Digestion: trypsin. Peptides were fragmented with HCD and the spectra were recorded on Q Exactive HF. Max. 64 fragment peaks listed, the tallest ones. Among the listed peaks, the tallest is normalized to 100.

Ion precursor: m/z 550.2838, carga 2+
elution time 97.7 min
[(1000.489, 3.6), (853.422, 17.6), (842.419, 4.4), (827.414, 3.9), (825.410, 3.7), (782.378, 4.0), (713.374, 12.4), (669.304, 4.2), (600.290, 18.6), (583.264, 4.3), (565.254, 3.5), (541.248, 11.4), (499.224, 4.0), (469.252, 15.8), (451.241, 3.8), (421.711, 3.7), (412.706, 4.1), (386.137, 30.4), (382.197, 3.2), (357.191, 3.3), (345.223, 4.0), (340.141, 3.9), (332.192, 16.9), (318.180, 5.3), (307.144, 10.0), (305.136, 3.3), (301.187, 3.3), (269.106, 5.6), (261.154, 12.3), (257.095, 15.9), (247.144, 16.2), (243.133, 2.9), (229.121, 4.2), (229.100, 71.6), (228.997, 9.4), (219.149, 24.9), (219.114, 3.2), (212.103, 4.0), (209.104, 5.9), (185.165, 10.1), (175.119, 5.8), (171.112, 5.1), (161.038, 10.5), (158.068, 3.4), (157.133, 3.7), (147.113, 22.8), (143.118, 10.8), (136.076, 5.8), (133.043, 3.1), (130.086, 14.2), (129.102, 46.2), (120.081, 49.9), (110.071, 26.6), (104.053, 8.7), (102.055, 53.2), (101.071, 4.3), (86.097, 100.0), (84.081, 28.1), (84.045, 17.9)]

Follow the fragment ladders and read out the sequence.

Since the precursor at m/z 550.2838 has charge 2+, its neutral mass is 1098.553 Da.

y ions, from the C-terminus, starting at water plus a proton (19.018):
y1 147.113: +128.095 = K
y2 307.144: +160.031 = C(+57.02)
y4 541.248: +234.104 = a gap consistent with A + Y, or F + S, or H + P
y5 669.304: +128.056 = Q
y6 782.378: +113.074 = L/I
y7 853.422: +71.044 = A
y8 1000.489: +147.067 = F
From the last y ion to the whole peptide (MH+): 99.07 = V

For the b series, read from the N-terminus and start from a proton (1.007):
b2 247.144: +246.137 = a gap consistent with F + V
b3 318.180: +71.036 = A

From these steps alone: VFALQ(234.104 Da)C[+57.0215]K. Leu and Ile weigh the same, so both are written L.

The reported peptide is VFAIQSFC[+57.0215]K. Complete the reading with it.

234.104: SF, 234.100 by calculation
Peptide mass: 1098.553 Da (calculated).

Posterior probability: 99%
Assignments: 147.113 y1 | 307.144 y2 | 541.248 y4 | 669.304 y5 | 782.378 y6 | 853.422 y7 | 1000.489 y8 | 247.144 b2 | 318.180 b3 | 129.102 y1-18 | 130.086 y1-17 | 219.149 a2 | 84.045 imm(Q-17) | 84.081 imm(K-17) | 86.097 imm(L/I) | 101.071 imm(Q) | 120.081 imm(F) | 133.043 imm(C(cam))